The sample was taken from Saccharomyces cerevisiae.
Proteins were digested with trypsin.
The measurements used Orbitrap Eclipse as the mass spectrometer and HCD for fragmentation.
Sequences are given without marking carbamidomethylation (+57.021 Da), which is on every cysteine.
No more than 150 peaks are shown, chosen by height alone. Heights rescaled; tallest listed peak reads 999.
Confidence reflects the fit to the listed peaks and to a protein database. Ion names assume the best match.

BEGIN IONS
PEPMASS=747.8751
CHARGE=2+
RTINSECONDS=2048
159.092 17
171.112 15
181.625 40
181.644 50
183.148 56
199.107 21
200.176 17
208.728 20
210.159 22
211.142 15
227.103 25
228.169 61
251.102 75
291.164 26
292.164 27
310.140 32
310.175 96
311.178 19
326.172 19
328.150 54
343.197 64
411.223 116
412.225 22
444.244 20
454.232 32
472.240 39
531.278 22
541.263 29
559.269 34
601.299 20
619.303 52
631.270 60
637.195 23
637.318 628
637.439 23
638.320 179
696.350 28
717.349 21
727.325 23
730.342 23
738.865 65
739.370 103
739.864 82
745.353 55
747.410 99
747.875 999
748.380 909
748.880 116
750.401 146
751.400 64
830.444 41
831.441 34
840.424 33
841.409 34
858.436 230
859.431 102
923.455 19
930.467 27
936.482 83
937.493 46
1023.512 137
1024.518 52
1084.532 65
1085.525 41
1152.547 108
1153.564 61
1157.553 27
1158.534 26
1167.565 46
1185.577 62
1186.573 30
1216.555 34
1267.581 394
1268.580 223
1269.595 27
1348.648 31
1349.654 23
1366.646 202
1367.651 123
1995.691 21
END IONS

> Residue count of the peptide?
Length: 12 residues.

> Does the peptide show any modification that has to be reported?
No.

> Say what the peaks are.
310.175 [y2], 411.223 [y3], 637.318 [y5], 750.401 [y6], 936.482 [y7], 1023.512 [y8], 1152.547 [y9], 1267.581 [y10], 1366.646 [y11], 228.169 [b2], 343.197 [b3], 472.240 [b4], 559.269 [b5], 745.353 [b6], 858.436 [b7], 1084.532 [b9], 1185.577 [b10], 1348.648 [b11], 292.164 [y2-H2O], 619.303 [y5-H2O], 210.159 [b2-H2O], 211.142 [b2-NH3], 326.172 [b3-NH3], 454.232 [b4-H2O], 541.263 [b5-H2O], 840.424 [b7-H2O], 841.409 [b7-NH3], 1167.565 [b10-H2O], 200.176 [a2], 444.244 [a4], 531.278 [a5], 830.444 [a7], 738.865 [precursor-H2O^2], 739.370 [precursor-NH3^2], 747.875 [precursor^2], 199.107 [internal-PE-CO], 227.103 [internal-PE], 310.140 [internal-PET-H2O], 328.150 [internal-PET], 159.092 [imm W], 311.178 [y2 13C], 412.225 [y3 13C], 638.320 [y5 13C], 748.380 [precursor^2 13C], 748.880 [precursor^2 13C2], 751.400 [y6 13C], 831.441 [a7 13C], 937.493 [y7 13C], 1024.518 [y8 13C], 1186.573 [b10 13C], 1268.580 [y10 13C], 1349.654 [b11 13C], 1367.651 [y11 13C]

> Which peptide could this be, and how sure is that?
#1 KVDESWLPETYK - firm

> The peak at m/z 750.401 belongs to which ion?
That's y6 at m/z 750.401, in other words the last 6 residues (LPETYK), charge 1+.

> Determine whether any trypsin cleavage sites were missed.
No cut occurred after K1, so the count is 1.